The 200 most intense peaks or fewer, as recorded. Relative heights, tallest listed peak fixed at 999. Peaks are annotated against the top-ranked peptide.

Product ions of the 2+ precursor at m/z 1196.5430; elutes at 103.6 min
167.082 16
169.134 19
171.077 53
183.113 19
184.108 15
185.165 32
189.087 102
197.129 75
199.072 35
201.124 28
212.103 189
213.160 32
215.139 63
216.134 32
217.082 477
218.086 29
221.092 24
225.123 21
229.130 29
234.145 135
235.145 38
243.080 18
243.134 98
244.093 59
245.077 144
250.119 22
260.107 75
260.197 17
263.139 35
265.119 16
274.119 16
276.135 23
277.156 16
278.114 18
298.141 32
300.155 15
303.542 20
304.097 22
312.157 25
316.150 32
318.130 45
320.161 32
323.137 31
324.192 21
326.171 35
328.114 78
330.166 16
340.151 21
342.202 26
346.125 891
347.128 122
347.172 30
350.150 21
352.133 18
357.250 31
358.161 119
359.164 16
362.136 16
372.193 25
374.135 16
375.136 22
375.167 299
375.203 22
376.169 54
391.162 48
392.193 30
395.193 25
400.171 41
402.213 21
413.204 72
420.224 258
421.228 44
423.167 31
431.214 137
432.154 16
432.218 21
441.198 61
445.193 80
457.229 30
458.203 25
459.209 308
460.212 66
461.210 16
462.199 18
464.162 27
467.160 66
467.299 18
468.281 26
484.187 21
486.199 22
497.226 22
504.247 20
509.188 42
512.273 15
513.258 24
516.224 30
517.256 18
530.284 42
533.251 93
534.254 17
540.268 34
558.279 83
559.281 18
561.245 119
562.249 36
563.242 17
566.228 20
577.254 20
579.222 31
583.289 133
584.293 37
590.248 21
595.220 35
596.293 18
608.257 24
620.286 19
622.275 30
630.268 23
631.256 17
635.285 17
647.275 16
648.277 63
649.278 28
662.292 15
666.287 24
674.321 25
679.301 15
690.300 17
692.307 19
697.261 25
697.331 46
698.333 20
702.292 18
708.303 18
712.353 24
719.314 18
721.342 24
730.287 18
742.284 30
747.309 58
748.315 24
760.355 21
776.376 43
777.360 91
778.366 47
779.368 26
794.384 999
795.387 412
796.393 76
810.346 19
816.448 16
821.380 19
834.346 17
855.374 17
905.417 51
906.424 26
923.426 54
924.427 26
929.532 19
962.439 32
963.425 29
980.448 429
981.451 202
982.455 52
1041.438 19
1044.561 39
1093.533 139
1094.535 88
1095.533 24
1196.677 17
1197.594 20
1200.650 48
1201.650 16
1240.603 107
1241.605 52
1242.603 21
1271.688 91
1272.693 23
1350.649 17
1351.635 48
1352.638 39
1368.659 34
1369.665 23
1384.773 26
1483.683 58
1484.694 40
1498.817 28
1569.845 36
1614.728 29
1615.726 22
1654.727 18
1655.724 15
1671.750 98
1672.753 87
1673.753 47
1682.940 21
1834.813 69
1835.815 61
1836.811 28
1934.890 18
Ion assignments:
- 234.145: y2
- 420.224: y3
- 583.289: y4
- 697.331: y5
- 794.384: y6
- 923.426: y7
- 980.448: y8
- 1093.533: y9
- 1240.603: y10
- 1368.659: y11
- 1483.683: y12
- 1614.728: y13
- 1671.750: y14
- 1834.813: y15
- 217.082: b2
- 346.125: b3
- 459.209: b4
- 558.279: b5
- 721.342: b6
- 216.134: y2-H2O
- 402.213: y3-H2O
- 776.376: y6-H2O
- 777.360: y6-NH3
- 905.417: y7-H2O
- 962.439: y8-H2O
- 963.425: y8-NH3
- 1350.649: y11-H2O
- 1351.635: y11-NH3
- 1654.727: y14-NH3
- 199.072: b2-H2O
- 328.114: b3-H2O
- 441.198: b4-H2O
- 540.268: b5-H2O
- 760.355: b7-H2O
- 189.087: a2
- 318.130: a3
- 431.214: a4
- 530.284: a5
- 184.108: PN-CO internal
- 185.165: IV-CO internal
- 212.103: PN internal
- 213.160: IV internal
- 215.139: EI-CO internal
- 221.092: YG internal
- 225.123: EI-H2O internal
- 235.145: VY-CO internal
- 243.134: EI internal
- 244.093: DQ internal
- 245.077: DE internal
- 250.119: NY-CO internal
- 263.139: VY internal
- 274.119: WS internal
- 276.135: QF internal
- 278.114: NY internal
- 300.155: IGE internal
- 304.097: GMD internal
- 320.161: VYG internal
- 324.192: EIV-H2O internal
- 340.151: DEI-H2O internal
- 342.202: EIV internal
- 350.150: YW internal
- 352.133: YGM internal
- 358.161: DEI internal
- 375.136: MDQ internal
- 375.167: PNY internal
- 391.162: DQF internal
- 432.154: GMDQ internal
- 457.229: DEIV internal
- 467.160: YGMD internal
- 504.247: DQFI internal
- 561.245: PNYW internal
- 648.277: PNYWS internal
- 218.086: b2 M+1
- 347.128: b3 M+1
- 359.164: DEI internal M+1
- 376.169: PNY internal M+1
- 421.228: y3 M+1
- 432.218: a4 M+1
- 460.212: b4 M+1
- 559.281: b5 M+1
- 562.249: PNYW internal M+1
- 584.293: y4 M+1
- 649.278: PNYWS internal M+1
- 698.333: y5 M+1
- 778.366: y6-NH3 M+1
- 779.368: y6-NH3 M+2
- 795.387: y6 M+1
- 796.393: y6 M+2
- 906.424: y7-H2O M+1
- 924.427: y7 M+1
- 981.451: y8 M+1
- 982.455: y8 M+2
- 1094.535: y9 M+1
- 1095.533: y9 M+2
- 1241.605: y10 M+1
- 1242.603: y10 M+2
- 1352.638: y11-NH3 M+1
- 1369.665: y11 M+1
- 1484.694: y12 M+1
- 1615.726: y13 M+1
- 1655.724: y14-NH3 M+1
- 1672.753: y14 M+1
- 1673.753: y14 M+2
- 1835.815: y15 M+1
- 1836.811: y15 M+2
Peptide matches:
1) TDEIVYGMDQFIGEPNYWSK, 99%
Calculated mass: 2391.0729 Da | Bonds covered: 17 of 19 | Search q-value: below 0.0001

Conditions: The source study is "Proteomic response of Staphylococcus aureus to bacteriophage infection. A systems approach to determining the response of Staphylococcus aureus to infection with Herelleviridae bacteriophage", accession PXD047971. Sample species: Staphylococcus aureus. Sample conditions: strain: SA191REV (sequence type 239); material: cells; medium: LB. Proteins were proteolysed with trypsin. The mass spectrometer was Q Exactive HF.